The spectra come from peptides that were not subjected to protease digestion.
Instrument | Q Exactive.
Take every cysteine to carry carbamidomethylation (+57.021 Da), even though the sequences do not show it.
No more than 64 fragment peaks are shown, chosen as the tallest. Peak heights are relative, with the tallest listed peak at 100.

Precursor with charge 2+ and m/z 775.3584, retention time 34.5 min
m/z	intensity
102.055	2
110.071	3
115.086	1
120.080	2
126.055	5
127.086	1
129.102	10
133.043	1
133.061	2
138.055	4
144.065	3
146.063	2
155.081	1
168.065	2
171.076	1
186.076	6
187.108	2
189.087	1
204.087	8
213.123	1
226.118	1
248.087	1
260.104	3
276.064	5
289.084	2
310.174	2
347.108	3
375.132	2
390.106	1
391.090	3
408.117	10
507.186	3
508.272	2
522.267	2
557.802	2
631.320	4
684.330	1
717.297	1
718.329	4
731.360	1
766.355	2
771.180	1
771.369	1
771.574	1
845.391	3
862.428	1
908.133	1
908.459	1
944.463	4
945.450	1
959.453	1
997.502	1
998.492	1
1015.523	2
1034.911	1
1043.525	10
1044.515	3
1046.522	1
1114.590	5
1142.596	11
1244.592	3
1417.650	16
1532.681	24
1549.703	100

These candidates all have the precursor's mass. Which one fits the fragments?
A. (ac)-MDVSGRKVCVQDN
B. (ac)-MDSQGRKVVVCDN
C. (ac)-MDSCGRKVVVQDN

Best fit: B

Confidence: 99%
Matched peaks: 133.061 [y1], 248.087 [y2], 408.117 [y3], 507.186 [y4], 631.320 [y11++], 289.084 [b2], 717.297 [b6], 845.391 [b7], 944.463 [b8], 1043.525 [b9], 522.267 [b9++], 1142.596 [b10], 1417.650 [b12], 390.106 [y3-H2O], 391.090 [y3-NH3], 1244.592 [y11-NH3], 146.063 [a1], 766.355 [parent-H2O++], 1549.703 [parent], 375.132 [internal-VCD], 133.043 [imm C(cam)]